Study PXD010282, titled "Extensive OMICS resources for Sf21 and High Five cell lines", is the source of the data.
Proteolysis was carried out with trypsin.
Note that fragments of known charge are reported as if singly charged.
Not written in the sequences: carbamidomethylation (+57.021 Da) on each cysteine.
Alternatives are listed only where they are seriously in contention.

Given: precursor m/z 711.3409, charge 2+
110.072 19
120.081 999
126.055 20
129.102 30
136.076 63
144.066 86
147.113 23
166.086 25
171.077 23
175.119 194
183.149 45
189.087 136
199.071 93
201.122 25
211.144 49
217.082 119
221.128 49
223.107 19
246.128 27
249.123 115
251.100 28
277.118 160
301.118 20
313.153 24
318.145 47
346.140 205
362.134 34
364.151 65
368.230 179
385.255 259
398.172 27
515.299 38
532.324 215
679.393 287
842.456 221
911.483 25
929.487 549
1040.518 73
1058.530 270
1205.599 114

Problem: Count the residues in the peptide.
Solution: Length: 11 residues.

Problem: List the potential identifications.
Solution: DTFESYFFPLR, near certain, 99%

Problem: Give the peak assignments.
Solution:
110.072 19 n/a
120.081 999 imm. F
126.055 20 n/a
129.102 30 n/a
136.076 63 imm. Y
144.066 86 n/a
147.113 23 n/a
166.086 25 n/a
171.077 23 n/a
175.119 194 y1
183.149 45 PL-28 internal
189.087 136 a2
199.071 93 b2-18
201.122 25 n/a
211.144 49 PL internal
217.082 119 b2
221.128 49 TF-28 internal
223.107 19 n/a
246.128 27 n/a
249.123 115 TF internal
251.100 28 n/a
277.118 160 FE internal
301.118 20 n/a
313.153 24 n/a
318.145 47 n/a
346.140 205 b3-18
362.134 34 n/a
364.151 65 b3
368.230 179 y3-17
385.255 259 y3
398.172 27 SYF internal
515.299 38 y4-17
532.324 215 y4
679.393 287 y5
842.456 221 y6
911.483 25 y7-18
929.487 549 y7
1040.518 73 y8-18
1058.530 270 y8
1205.599 114 y9